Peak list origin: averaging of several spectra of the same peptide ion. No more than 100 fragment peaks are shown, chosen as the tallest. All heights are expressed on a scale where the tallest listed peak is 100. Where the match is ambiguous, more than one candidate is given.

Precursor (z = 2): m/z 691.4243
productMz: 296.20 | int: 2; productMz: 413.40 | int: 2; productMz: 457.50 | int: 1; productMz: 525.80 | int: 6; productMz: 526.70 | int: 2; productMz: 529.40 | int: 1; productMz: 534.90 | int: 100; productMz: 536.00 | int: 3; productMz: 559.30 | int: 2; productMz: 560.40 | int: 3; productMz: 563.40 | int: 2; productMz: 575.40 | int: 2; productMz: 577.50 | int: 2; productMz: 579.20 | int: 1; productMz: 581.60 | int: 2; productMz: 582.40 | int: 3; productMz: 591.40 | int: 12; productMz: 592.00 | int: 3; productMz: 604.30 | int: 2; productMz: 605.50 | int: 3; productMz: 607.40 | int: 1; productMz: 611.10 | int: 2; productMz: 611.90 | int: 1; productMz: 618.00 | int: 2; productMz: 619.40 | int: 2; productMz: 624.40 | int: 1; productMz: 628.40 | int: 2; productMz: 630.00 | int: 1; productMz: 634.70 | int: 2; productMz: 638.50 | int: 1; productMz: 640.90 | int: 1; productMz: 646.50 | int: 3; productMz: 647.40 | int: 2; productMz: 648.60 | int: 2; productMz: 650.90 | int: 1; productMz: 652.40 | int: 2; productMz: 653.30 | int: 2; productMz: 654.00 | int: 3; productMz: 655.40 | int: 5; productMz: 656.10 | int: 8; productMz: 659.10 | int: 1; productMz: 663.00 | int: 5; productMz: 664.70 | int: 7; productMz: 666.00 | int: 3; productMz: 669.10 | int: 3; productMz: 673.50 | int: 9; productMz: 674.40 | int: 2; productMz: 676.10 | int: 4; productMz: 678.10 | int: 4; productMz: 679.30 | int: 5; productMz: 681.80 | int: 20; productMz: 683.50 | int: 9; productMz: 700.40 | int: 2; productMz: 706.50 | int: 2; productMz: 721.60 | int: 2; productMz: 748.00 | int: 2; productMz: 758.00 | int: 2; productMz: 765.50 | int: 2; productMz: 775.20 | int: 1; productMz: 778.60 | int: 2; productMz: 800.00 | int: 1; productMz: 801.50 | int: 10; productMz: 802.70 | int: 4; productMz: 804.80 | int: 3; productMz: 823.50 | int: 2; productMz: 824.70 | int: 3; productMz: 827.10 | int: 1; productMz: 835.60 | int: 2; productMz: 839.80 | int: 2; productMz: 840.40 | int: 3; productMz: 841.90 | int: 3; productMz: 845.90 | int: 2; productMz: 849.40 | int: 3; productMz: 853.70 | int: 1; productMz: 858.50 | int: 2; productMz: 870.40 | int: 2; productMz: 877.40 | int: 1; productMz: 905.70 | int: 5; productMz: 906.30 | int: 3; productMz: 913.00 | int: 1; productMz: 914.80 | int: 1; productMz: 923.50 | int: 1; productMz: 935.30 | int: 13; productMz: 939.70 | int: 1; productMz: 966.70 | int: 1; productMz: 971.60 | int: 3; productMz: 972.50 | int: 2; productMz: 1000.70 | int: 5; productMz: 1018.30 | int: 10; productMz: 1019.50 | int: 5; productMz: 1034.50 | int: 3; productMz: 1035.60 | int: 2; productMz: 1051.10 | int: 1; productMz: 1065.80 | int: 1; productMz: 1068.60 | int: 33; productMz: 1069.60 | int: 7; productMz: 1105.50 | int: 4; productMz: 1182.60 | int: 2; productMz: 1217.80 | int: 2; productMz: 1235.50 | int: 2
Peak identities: 801.50 = y8, 971.60 = y10 +GL, 1068.60 = y11 +P, 534.90 = y11²⁺, 591.40 = y12²⁺ +I, 296.20 = b3-H2O, 972.50 = y10 isotope, 1069.60 = y11 isotope
Best match: ISIPGLTGVQVAVK
P(correct): 0.99
Modifications: none
Molecular formula: C63H112N16O18
Bond coverage: 4 of 13
From protein: tRNA (32-2'-O)-methyltransferase regulator trm732 (trm732, O60081)
Protein's organism: Schizosaccharomyces pombe
Order not shown by the fragments: I1-S2, G5-L6, T7-K14

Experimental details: Species sampled: Schizosaccharomyces pombe. Fragmentation mode: CID. Expect fragment mass errors of up to 0.5 m/z.